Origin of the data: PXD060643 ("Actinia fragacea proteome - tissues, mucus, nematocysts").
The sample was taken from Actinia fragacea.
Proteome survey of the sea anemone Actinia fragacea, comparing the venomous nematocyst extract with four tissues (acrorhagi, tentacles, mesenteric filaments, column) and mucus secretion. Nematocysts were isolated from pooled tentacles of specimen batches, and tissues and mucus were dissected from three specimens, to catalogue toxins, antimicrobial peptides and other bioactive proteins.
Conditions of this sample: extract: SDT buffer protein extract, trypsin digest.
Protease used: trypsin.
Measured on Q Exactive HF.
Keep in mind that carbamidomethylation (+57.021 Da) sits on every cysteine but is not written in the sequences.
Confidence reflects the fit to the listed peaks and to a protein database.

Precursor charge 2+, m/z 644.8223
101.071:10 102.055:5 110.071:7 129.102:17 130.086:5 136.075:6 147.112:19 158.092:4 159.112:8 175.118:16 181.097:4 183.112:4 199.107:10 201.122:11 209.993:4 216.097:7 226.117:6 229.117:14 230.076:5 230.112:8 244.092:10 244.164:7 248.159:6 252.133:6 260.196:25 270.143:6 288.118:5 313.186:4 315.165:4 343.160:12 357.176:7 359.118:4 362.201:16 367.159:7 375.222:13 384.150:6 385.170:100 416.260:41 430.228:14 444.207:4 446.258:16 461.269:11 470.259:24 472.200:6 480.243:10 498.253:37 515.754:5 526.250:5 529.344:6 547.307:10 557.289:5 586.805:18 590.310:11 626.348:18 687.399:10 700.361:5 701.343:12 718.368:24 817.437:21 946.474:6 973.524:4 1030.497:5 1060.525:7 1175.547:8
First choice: LDNEVQEVNTK - 99%
Modifications: none
Calculated mass: 1287.6307 Da
Cleavages seen: 10 of 10
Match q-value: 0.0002
From protein: Major antigen-like (LOC116302485, A0A6P8ILG1)
Observed mass: 1287.630 Da
Cleavage: one end was not made by the enzyme
Stretches of unproven order: none
Peak assignments:
m/z 718.368: y6
m/z 817.437: y7
m/z 147.112: y1
m/z 129.102: y1-H2O
m/z 362.201: y3
m/z 229.117: b2
m/z 701.343: y6-NH3
m/z 343.160: b3
m/z 590.310: y5
m/z 461.269: y4
m/z 201.122: a2
m/z 101.071: immonium Q
m/z 1175.547: y10
m/z 1060.525: y9
m/z 357.176: internal EVQ
m/z 472.200: b4
m/z 946.474: y8
m/z 248.159: y2
m/z 102.055: immonium E
m/z 130.086: y1-NH3
m/z 700.361: y6-H2O
m/z 359.118: internal DNE
m/z 444.207: a4
m/z 315.165: a3